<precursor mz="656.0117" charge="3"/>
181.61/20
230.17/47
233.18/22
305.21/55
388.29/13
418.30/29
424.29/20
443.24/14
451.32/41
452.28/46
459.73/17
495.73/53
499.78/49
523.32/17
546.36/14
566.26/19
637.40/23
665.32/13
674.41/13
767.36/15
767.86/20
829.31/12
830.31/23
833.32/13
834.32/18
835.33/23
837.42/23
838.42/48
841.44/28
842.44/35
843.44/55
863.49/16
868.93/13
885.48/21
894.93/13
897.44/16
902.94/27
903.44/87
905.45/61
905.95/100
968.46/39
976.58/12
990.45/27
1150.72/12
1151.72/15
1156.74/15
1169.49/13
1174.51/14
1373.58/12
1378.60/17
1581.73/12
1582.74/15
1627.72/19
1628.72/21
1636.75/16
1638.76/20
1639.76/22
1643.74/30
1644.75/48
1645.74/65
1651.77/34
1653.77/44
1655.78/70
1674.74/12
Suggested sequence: (tmtpro)-FASENDLPEWK(tmtpro) with a sodium ion in place of a proton (+21.982 Da); the site is not settled
Confidence: probable, 90%
Neutral mass: 1965.013 Da
Fragment ions: y1 451.32, y2 637.40, y4 885.48, y4++ 443.24, y5++ 499.78, b1 452.28, b2 523.32, b6 968.46, a1 424.29, cleaved tag 305.21

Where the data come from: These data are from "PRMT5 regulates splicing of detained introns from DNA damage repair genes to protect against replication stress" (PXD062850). Sample source (organism): Homo sapiens. The study asks why Merkel cell carcinoma cells are sensitive to PRMT5 inhibition. Cells were treated with a PRMT5 inhibitor for 4, 8 or 12 days and profiled by multiplexed TMT proteomics, alongside CRISPR screening and transcriptome analysis of detained intron splicing. Sample conditions: material: Merkel cell carcinoma cells. Proteins were cut into peptides with trypsin. MS/MS on Orbitrap Eclipse, fragmentation by HCD.